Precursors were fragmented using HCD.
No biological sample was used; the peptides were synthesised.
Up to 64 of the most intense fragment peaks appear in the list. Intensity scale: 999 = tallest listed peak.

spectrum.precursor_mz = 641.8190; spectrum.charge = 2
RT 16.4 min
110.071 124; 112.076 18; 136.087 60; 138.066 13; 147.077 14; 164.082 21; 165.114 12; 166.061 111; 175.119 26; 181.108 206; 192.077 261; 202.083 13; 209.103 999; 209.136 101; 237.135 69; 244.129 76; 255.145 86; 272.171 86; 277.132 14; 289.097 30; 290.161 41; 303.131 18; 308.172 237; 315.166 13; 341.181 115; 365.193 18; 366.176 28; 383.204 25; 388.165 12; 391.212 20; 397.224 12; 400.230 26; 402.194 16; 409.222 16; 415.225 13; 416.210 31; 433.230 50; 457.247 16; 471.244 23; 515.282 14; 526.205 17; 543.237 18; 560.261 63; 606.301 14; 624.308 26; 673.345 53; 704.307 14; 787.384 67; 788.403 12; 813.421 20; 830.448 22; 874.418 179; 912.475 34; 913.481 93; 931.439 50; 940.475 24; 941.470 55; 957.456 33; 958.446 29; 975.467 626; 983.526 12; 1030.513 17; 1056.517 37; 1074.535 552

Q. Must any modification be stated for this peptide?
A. Affirmative: carbamidomethylation on C8.

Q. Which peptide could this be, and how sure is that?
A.
  AHVTSNIC[+57.0215]QPR | 99%

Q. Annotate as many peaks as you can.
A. immonium H (110.07); y1 (175.12); a2 (181.11); int. SN (202.08); b2 (209.10); int. HV (237.14); y2-NH3 (255.15); y2 (272.17); int. C[+57.0215]Q (289.10); b3-H2O (290.16); int. TSN (303.13); b3 (308.17); int. SNI (315.17); y3-NH3 (383.20); int. NIC[+57.0215] (388.17); b4-H2O (391.21); y3 (400.23); b4 (409.22); int. TSNI (416.21); y4-NH3 (543.24); y4 (560.26); y10 2+ (606.30); y5 (673.35); y6 (787.38); y7 (874.42); y8-H2O (957.46); y8-NH3 (958.45); y8 (975.47); y9-H2O (1056.52); y9 (1074.54)

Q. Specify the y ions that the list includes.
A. y1, y2, y3, y4, y5, y6, y7, y8, y9 and y10.

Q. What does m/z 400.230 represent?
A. Assignment for m/z 400.230: y3, i.e. the last 3 residues (QPR), charge 1+.